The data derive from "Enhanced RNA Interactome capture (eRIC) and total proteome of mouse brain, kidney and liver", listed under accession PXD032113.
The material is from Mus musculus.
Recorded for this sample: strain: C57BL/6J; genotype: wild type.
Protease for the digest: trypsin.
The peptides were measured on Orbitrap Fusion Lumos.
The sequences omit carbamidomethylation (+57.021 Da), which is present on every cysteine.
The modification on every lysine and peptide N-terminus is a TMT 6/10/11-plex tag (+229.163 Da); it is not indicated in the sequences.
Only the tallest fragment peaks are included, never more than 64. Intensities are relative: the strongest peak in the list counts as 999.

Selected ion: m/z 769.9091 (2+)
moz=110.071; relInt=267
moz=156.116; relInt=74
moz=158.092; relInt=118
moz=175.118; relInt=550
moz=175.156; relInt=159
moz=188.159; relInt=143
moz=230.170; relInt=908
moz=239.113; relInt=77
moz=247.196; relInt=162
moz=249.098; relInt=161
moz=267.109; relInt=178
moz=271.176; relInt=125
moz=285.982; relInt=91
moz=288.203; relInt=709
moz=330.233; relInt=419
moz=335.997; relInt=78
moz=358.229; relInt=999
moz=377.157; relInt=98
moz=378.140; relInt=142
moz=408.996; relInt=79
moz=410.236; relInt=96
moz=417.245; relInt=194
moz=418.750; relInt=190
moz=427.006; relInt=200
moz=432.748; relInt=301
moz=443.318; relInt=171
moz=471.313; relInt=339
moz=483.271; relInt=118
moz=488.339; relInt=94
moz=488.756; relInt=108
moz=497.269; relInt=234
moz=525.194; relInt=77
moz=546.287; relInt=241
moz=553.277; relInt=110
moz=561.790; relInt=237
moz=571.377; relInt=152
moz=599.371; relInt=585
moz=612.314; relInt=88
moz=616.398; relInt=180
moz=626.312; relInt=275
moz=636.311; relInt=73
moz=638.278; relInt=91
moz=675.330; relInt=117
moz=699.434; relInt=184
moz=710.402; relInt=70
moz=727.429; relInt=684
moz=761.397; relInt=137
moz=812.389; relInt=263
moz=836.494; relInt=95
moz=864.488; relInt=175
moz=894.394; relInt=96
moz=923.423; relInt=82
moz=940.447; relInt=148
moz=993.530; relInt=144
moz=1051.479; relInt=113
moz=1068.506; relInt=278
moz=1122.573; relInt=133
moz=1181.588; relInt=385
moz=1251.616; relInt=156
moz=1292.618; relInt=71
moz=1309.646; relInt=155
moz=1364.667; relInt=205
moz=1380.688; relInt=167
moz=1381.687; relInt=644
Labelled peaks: 175.118 is y1 +R; 288.203 is y2 +L; 417.245 is y3 +E; 546.287 is y4 +E; 675.330 is y5 +E; 812.389 is y6 +H; 940.447 is y7 +Q; 1068.506 is y8 +Q; 1181.588 is y9 +L; 358.229 is b1 +Q; 471.313 is b2 +L; 599.371 is b3 +Q; 727.429 is b4 +Q; 864.488 is b5 +H; 432.748 is b5++; 993.530 is b6 +E; 497.269 is b6++; 1122.573 is b7 +E; 561.790 is b7++; 1251.616 is b8 +E; 626.312 is b8++; 158.092 is y1-NH3; 271.176 is y2-NH3; 923.423 is y7-NH3; 1051.479 is y8-NH3; 710.402 is b4-NH3; 488.756 is b6-NH3++; 553.277 is b7-NH3++; 330.233 is a1; 443.318 is a2; 571.377 is a3; 699.434 is a4; 836.494 is a5; 761.397 is parent-NH3++; 239.113 is internal-HE-CO; 249.098 is internal-HE-H2O; 267.109 is internal-HE; 525.194 is internal-HEEE; 110.071 is imm(H); 230.170 is intact tag
First choice: QLQQHEEELR
Assignment confidence: secure
Other candidates: none found
Modified residues: only the fixed ones | Elemental formula: C62[13C]4H108N19[15N]O22 | Matched intensity: 75% | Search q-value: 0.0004 | Protein: Small ribosomal subunit protein mS31 (Mrps31, Q61733) | Residues: 169-178 | Measured neutral mass: 1537.804 Da